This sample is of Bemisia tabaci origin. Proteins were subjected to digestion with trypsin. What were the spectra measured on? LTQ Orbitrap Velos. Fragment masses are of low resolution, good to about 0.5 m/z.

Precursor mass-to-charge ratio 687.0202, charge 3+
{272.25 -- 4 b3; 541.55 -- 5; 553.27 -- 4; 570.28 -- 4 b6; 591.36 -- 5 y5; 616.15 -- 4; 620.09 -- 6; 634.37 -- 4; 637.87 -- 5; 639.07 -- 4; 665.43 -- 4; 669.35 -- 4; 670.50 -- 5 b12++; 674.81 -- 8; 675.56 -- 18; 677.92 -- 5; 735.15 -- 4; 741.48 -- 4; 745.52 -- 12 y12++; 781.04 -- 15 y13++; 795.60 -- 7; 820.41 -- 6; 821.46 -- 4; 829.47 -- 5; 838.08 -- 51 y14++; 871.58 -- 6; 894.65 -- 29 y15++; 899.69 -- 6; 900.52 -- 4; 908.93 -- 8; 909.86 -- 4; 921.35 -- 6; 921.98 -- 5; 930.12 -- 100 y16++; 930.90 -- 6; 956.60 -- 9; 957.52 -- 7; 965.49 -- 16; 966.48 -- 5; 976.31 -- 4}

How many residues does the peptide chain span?
Residues: 18.

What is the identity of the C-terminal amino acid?
Lysine, i.e. K.

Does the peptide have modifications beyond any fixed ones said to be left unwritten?
No, nothing to report.

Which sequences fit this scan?
AEALNADPWKENEFLLAK, probability 99%